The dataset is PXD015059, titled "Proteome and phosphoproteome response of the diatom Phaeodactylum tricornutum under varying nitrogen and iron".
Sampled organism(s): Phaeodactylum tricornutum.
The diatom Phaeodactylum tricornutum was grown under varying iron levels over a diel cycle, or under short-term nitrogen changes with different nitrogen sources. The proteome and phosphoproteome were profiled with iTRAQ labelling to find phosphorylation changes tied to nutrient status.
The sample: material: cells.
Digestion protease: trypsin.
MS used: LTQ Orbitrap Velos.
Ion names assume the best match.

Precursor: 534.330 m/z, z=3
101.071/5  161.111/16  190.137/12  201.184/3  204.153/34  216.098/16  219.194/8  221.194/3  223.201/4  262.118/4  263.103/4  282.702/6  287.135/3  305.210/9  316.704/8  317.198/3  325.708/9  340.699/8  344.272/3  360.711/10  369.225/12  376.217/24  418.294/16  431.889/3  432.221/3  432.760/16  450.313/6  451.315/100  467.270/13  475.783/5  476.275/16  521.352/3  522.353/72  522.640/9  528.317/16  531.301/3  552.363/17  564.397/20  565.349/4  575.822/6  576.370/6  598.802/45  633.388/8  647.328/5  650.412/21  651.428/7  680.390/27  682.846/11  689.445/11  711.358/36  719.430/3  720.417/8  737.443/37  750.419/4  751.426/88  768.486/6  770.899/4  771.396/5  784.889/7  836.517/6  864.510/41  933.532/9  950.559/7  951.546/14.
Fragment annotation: 451.315 y1 +K(+304.21) | 522.353 y2 +A | 650.412 y3 +Q | 325.708 y3(2+) | 737.443 y4 +S | 369.225 y4(2+) | 418.294 b1 +(+304.21)-I | 680.390 b3 +FD | 751.426 b4 +A | 864.510 b5 +L | 951.546 b6 +S | 633.388 y3-NH3 | 317.198 y3-NH3(2+) | 719.430 y4-H2O | 720.417 y4-NH3 | 360.711 y4-NH3(2+) | 933.532 b6-H2O | 836.517 a5 | 528.317 parent-H2O(3+) | 216.098 int. SQ | 263.103 int. FD | 287.135 int. SQA | 101.071 immonium Q | 305.210 intact tag
Assignment: (+304.21)-IFDALSQAK(+304.21)
Certainty: good
Competing matches: n/a
Source protein: J domain-containing protein (PHATRDRAFT_43133, B7FQR3)
Species: Phaeodactylum tricornutum
Precursor neutral mass: 1599.968 Da